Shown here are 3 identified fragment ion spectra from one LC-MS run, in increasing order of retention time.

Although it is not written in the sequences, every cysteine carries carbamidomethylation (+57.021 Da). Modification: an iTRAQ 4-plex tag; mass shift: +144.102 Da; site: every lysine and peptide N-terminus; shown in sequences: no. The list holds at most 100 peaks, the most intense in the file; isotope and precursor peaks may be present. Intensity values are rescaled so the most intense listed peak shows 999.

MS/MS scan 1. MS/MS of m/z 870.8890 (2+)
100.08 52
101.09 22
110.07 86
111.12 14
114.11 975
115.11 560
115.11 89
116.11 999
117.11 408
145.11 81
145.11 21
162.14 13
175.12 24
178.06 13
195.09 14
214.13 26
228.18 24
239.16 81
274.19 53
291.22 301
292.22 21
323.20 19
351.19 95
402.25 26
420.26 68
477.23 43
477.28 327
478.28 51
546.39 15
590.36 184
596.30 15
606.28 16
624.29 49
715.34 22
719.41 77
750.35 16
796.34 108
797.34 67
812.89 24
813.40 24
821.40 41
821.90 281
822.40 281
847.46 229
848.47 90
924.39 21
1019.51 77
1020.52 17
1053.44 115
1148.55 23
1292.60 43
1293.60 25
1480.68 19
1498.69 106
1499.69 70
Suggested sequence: S[+79.9663]HGSEGDGAEIGEK - 98%
Mods: phosphorylation on S1
What each peak is: 110.07 immonium H, 114.11 tag reporter, 115.11 tag reporter, 115.11 tag reporter, 116.11 tag reporter, 117.11 tag reporter, 145.11 whole tag, 195.09 int(HG), 274.19 y1-NH3, 291.22 y1, 292.22 y1 13C, 351.19 b2-H3PO4, 402.25 y2-H2O, 420.26 y2, 477.28 y3, 478.28 y3 13C, 590.36 y4, 624.29 b5-H3PO4, 715.34 y13++, 719.41 y5, 796.34 b7-H3PO4, 797.34 b7-H3PO4 13C, 821.90 parent-H3PO4++, 822.40 parent-H3PO4++ 13C, 847.46 y7, 848.47 y7 13C, 924.39 b9-H3PO4, 1019.51 y9, 1020.52 y9 13C, 1053.44 b10-H3PO4, 1148.55 y10, 1292.60 y12, 1293.60 y12 13C

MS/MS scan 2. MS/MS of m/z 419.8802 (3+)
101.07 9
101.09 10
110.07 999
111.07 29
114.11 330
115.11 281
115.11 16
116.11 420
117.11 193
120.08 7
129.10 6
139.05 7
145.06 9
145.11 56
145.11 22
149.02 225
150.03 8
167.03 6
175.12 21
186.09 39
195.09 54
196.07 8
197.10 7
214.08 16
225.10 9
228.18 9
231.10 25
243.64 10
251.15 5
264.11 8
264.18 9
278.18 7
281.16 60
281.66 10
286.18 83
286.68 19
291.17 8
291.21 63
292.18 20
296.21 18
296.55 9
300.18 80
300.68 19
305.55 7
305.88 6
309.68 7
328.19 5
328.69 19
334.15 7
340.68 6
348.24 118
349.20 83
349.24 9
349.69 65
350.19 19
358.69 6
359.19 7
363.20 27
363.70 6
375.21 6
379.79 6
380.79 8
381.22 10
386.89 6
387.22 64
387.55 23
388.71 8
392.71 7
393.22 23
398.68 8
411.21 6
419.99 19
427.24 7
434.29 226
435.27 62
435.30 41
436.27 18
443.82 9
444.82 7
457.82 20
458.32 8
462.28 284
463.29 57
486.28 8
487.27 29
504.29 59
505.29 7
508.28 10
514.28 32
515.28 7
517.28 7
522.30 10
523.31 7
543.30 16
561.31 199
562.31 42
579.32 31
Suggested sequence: FGLHGS[+79.9663]SGK - 98%
Mods: phosphorylation on S6
What each peak is: 110.07 immonium H, 111.07 immonium H 13C, 114.11 tag reporter, 115.11 tag reporter, 115.11 tag reporter, 116.11 tag reporter, 117.11 tag reporter, 120.08 immonium F, 145.06 int(SG), 145.11 whole tag, 195.09 int(HG), 251.15 int(LH), 264.18 a1, 281.16 y5-H3PO4++, 281.66 y5-H3PO4++ 13C, 291.17 b4-H2O++, 291.21 y1, 292.18 b1, 300.18 b4++, 300.68 b4++ 13C, 328.69 b5++, 348.24 y2, 349.20 b2, 349.24 y2 13C, 349.69 y6-H3PO4++, 350.19 y6-H3PO4++ 13C, 363.20 b6-H3PO4++, 363.70 b6-H3PO4++ 13C, 387.22 parent-H3PO4+++, 387.55 parent-H3PO4+++ 13C, 398.68 y6++, 434.29 a3, 435.27 y3, 435.30 a3 13C, 436.27 y3 13C, 462.28 b3, 463.29 b3 13C, 504.29 y4-H3PO4, 505.29 y4-H3PO4 13C, 561.31 y5-H3PO4, 562.31 y5-H3PO4 13C

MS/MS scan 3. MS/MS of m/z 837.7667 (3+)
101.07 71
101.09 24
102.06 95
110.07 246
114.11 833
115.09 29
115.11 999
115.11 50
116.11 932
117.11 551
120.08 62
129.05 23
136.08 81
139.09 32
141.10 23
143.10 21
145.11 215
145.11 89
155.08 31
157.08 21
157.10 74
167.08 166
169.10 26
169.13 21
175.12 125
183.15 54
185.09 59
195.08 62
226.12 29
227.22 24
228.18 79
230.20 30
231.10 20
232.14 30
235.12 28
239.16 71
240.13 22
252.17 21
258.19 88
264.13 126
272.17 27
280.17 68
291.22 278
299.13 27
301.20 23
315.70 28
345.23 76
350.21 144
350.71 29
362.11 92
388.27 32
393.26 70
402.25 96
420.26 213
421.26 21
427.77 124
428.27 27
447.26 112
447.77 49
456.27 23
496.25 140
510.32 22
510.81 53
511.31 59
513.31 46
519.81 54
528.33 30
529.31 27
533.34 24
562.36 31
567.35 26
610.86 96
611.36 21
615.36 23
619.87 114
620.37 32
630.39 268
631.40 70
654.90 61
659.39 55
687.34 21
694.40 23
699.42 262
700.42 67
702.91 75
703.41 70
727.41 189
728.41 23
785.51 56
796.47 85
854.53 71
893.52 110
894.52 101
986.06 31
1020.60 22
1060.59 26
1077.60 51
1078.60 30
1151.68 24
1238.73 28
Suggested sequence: LSPAKS[+79.9663]PSLSPSPPS[+79.9663]PIEK - 98%
Mods: phosphorylation on S6 and phosphorylation on S15
What each peak is: 102.06 immonium E, 114.11 tag reporter, 115.11 tag reporter, 115.11 tag reporter, 116.11 tag reporter, 117.11 tag reporter, 141.10 int(PA-CO), 145.11 whole tag, 157.10 int(SP-CO), 167.08 int(SP-H2O), 169.10 int(PA), 185.09 int(SP), 230.20 a1, 258.19 b1, 291.22 y1, 315.70 y4++, 345.23 b2, 350.21 y5-H3PO4++, 350.71 y5-H3PO4++ 13C, 362.11 int(PPS[+79.9663]), 393.26 b5++, 402.25 y2-H2O, 420.26 y2, 421.26 y2 13C, 427.77 b6-H3PO4++, 428.27 b6-H3PO4++ 13C, 447.26 y7-H3PO4++, 447.77 y7-H3PO4++ 13C, 496.25 y7++, 513.31 b4, 519.81 b8-H3PO4++, 528.33 int(SPAK), 533.34 y3, 619.87 b10-H3PO4++, 620.37 b10-H3PO4++ 13C, 630.39 y4, 631.40 y4 13C, 699.42 y5-H3PO4, 700.42 y5-H3PO4 13C, 785.51 b5, 796.47 y6-H3PO4, 854.53 b6-H3PO4, 893.52 y7-H3PO4, 894.52 y7-H3PO4 13C, 1077.60 y9-H3PO4, 1078.60 y9-H3PO4 13C, 1238.73 b10-H3PO4

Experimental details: Sample origin: Mus musculus. The study asks how type I interferon (IFN-α) changes protein phosphorylation in the brain. Primary mouse microglia and astrocytes were treated with IFN-α for 0, 5, 15 and 30 min, and cerebella of transgenic GIFN39 mice with brain-targeted IFN-α production were compared with wild-type mice. Conditions were multiplexed with isobaric labels, and peptides were split into phospho-enriched and non-phosphorylated populations with HILIC fractionation. Sample details: material: primary astrocytes; extract: singly phosphorylated peptides; fraction: 2. Proteins were proteolysed with trypsin. Acquisition was done on Q Exactive.